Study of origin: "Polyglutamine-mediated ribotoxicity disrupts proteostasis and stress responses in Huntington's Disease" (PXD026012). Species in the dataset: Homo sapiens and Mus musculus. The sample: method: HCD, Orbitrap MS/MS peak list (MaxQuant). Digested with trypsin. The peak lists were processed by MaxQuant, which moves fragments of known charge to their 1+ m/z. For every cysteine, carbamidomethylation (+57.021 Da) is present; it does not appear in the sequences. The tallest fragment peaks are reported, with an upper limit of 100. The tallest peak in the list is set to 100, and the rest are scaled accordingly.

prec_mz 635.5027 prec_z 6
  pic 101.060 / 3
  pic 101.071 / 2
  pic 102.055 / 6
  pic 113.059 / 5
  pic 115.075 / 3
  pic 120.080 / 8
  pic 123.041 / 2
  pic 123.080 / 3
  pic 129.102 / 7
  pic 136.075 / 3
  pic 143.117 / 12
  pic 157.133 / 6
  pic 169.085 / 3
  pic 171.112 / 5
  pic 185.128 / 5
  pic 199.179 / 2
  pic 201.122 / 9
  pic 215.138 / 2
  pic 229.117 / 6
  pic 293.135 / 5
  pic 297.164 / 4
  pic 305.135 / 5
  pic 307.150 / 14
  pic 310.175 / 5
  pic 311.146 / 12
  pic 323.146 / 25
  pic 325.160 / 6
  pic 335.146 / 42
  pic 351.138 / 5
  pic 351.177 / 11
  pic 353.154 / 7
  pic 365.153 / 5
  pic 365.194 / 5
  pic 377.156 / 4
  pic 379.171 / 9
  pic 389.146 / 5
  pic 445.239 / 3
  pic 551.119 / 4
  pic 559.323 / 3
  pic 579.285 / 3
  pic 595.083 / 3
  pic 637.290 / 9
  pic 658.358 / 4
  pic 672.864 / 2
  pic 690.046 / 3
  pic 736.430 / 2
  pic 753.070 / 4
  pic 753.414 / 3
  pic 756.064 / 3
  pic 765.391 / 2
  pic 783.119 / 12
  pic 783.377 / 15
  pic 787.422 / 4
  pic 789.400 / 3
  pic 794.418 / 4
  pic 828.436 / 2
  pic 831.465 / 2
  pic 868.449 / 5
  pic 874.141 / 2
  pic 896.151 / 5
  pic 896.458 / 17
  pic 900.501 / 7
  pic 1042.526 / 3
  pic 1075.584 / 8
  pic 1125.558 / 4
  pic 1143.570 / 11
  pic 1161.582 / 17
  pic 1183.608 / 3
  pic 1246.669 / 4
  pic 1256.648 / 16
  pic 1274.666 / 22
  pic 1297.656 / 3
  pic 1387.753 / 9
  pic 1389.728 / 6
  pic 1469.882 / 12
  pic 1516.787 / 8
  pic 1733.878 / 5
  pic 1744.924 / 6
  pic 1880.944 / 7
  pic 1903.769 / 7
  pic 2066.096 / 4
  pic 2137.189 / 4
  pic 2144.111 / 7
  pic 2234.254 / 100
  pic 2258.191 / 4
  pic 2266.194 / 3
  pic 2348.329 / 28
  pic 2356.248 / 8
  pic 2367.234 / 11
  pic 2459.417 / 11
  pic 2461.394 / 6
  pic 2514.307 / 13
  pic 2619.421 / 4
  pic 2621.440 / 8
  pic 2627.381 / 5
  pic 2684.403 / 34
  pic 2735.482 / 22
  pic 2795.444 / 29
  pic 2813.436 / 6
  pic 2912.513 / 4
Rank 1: VIHDNFGIVEGLM[Oxidation]TTVHAITATQKTVDGPSGKLWR
Confidence in the match: 0.90
Alternatives: none found
Chemical formula: C169H271N47O51S
Theoretical neutral mass: 3806.9778 Da
Precursor mass error: -1.4 ppm
Intensity explained: 19%
Backbone bonds with an ion: 10 of 34
Assignments: 101.071 (imm. Q) | 102.055 (imm. E) | 120.080 (imm. F) | 579.285 (b5) | 783.377 (b7) | 896.458 (b8) | 900.501 (y8) | 1744.924 (y16) | 2066.096 (y19) | 2514.307 (y23) | 2627.381 (y24) | 2684.403 (y25) | 2795.444 (y26-H2O) | 2813.436 (y26) | 2912.513 (y27)